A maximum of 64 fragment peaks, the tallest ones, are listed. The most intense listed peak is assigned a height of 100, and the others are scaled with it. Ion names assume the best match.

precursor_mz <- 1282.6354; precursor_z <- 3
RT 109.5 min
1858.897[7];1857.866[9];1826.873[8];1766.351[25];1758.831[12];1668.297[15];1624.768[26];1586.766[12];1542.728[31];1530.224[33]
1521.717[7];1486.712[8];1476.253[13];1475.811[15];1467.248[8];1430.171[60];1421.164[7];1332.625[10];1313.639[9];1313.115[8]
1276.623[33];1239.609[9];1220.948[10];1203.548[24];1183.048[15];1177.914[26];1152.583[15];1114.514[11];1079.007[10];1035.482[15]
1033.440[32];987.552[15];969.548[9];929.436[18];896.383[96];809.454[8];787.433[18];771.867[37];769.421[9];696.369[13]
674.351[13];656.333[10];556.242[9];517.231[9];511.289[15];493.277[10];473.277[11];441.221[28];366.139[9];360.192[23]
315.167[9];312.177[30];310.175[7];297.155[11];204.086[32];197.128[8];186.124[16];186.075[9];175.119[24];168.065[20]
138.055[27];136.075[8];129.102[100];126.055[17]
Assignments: 896.383 (y7), 1430.171 (y25++), 771.867 (y13++), 1530.224 (y27++), 1276.623 (parent-H2O+++), 1033.440 (y8), 1542.728 (y13), 312.177 (y2), 441.221 (y3), 1177.914 (y31+++), 1766.351 (y31++), 175.119 (y1), 1203.548 (y10), 360.192 (int PVY), 787.433 (b7), 929.436 (y16++), 186.124 (int GK), 1183.048 (y21++), 511.289 (b5), 987.552 (b9), 1035.482 (y18++), 1152.583 (b21++), 1668.297 (y29++), 674.351 (b6), 1586.766 (y28++), 297.155 (b3-H2O), 473.277 (int PVYI), 1114.514 (y20++), 1079.007 (y19++), 493.277 (b5-H2O), 656.333 (b6-H2O), 1857.866 (y16), 969.548 (b9-H2O), 517.231 (y8++), 556.242 (y4), 315.167 (b3), 1313.639 (b24-NH3++), 769.421 (b7-H2O), 197.128 (int PV), 1486.712 (y26++), 1467.248 (b27-NH3++), 136.075 (imm(Y)), 1313.115 (y23++), 1421.164 (y25-H2O++), 1858.897 (y33++), 1521.717 (y27-NH3++)
Interpretation: EGKPVYISLPHFLHASPDVSEPIEGLHPNEDEHR
Estimated confidence: firm
Modified residues: none | Calculated monoisotopic mass: 3844.8809 Da | Precursor error: +0.9 ppm | Explained intensity: 71% | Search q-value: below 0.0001

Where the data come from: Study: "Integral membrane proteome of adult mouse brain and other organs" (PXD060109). Organism(s): Mus musculus. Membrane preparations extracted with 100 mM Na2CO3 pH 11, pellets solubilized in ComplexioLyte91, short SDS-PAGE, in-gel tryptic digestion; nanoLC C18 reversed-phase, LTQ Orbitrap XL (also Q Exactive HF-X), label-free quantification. Experimental condition: genotype: wild type; material: lung; extract: integral membrane fraction (carbonate-extracted); time: adult. The proteins had been digested by trypsin.